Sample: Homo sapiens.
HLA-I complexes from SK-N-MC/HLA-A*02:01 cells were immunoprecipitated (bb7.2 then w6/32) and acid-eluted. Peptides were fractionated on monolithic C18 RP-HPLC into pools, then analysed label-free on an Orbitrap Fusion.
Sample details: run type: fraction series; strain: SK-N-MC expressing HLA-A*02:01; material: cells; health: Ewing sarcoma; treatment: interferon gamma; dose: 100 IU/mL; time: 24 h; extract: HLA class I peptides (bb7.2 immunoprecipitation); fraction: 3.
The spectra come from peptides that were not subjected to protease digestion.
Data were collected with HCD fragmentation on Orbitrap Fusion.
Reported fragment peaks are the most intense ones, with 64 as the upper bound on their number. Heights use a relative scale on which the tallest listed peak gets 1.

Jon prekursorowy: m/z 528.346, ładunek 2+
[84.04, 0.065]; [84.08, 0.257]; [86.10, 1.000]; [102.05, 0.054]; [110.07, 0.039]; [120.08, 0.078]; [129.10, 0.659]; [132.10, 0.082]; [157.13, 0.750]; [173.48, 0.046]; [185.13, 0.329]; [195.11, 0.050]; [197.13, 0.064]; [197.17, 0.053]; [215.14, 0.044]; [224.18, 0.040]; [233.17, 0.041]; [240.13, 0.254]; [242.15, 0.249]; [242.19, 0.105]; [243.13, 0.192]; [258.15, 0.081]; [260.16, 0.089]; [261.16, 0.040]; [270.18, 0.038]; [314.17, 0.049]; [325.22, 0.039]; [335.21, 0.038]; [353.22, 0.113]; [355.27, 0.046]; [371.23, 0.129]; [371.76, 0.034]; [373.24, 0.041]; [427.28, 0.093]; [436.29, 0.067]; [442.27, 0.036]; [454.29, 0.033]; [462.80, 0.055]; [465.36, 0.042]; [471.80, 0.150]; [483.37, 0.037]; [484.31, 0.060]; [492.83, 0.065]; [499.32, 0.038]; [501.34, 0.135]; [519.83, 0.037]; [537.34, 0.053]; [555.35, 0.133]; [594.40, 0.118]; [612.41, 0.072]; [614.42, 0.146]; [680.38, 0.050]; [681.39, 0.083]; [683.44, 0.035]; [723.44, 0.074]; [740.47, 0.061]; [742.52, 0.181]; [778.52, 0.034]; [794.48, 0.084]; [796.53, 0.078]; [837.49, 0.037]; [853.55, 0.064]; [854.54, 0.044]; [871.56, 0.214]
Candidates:
* ALEKIKIQL | 99%
Modified residues: none; Molecular formula: C49H90N12O13; Bonds covered: 8 of 8; Taxon: Homo sapiens; Measured neutral mass: 1054.677 Da
Explained peaks:
[84.04, 0.065] E-H2O immonium; [84.08, 0.257] K-NH3 immonium; [86.10, 1.000] L/I immonium; [102.05, 0.054] E immonium; [110.07, 0.039] none; [120.08, 0.078] none; [129.10, 0.659] none; [132.10, 0.082] y1; [157.13, 0.750] a2; [173.48, 0.046] none; [185.13, 0.329] b2; [195.11, 0.050] none; [197.13, 0.064] none; [197.17, 0.053] none; [215.14, 0.044] none; [224.18, 0.040] none; [233.17, 0.041] none; [240.13, 0.254] int EK-H2O; [242.15, 0.249] y2-H2O; [242.19, 0.105] int KI; [243.13, 0.192] y2-NH3; [258.15, 0.081] int EK; [260.16, 0.089] y2; [261.16, 0.040] none; [270.18, 0.038] none; [314.17, 0.049] b3; [325.22, 0.039] none; [335.21, 0.038] none; [353.22, 0.113] int LEK-H2O; [355.27, 0.046] int IKI; [371.23, 0.129] int LEK; [371.76, 0.034] y6++; [373.24, 0.041] y3; [427.28, 0.093] y7-H2O++; [436.29, 0.067] y7++; [442.27, 0.036] b4; [454.29, 0.033] b8-NH3++; [462.80, 0.055] b8++; [465.36, 0.042] none; [471.80, 0.150] none; [483.37, 0.037] int KIKI; [484.31, 0.060] y4-NH3; [492.83, 0.065] y8++; [499.32, 0.038] int EKIK; [501.34, 0.135] y4; [519.83, 0.037] p-NH3++; [537.34, 0.053] b5-H2O; [555.35, 0.133] b5; [594.40, 0.118] none; [612.41, 0.072] none; [614.42, 0.146] y5; [680.38, 0.050] none; [681.39, 0.083] none; [683.44, 0.035] b6; [723.44, 0.074] none; [740.47, 0.061] none; [742.52, 0.181] y6; [778.52, 0.034] b7-H2O; [794.48, 0.084] none; [796.53, 0.078] b7; [837.49, 0.037] none; [853.55, 0.064] y7-H2O; [854.54, 0.044] y7-NH3; [871.56, 0.214] y7